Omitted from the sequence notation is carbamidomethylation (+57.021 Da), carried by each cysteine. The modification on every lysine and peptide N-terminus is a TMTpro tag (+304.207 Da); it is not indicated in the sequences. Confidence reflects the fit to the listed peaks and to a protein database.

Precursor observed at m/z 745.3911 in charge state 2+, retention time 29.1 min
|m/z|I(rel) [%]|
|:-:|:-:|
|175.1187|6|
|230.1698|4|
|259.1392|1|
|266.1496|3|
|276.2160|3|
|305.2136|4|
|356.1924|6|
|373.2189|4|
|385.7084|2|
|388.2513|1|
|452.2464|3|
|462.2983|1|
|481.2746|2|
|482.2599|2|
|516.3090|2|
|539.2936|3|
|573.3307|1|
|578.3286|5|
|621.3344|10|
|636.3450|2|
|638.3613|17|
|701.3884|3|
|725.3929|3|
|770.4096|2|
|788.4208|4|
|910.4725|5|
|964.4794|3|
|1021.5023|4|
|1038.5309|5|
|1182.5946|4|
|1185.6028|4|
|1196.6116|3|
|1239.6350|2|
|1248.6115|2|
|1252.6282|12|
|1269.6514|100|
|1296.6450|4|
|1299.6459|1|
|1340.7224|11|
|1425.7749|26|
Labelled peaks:
175.1187 y1
373.2189 y3
638.3613 y6
725.3929 y7
910.4725 y9
1038.5309 y10
452.2464 b1
259.1392 y2-NH3
356.1924 y3-NH3
621.3344 y6-NH3
1021.5023 y10-NH3
516.3090 b2-CH4SO
573.3307 b3-CH4SO
701.3884 b4-CH4SO
788.4208 b5-CH4SO
1196.6116 b9-H2O
266.1496 PPA internal
305.2136 whole tag
Top candidate: M(ox)QGQSPPAPTR, 99%
PTMs: oxidation on M1 | Elemental formula: C56[13C]7H105N17[15N]2O20S | Intensity explained: 30% | Protein's organism: Mus musculus | Observed mass: 1488.768 Da | Residues whose order the peaks leave open: G3-Q4, P6-A8, P9-T10

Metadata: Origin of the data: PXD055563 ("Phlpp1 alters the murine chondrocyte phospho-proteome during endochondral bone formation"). This sample is of Mus musculus origin. Conditions of this sample: material: chondrocytes; extract: total protein (unenriched); fraction: 05. The protease used was trypsin. Measurements were performed with Orbitrap Fusion Lumos as the instrument.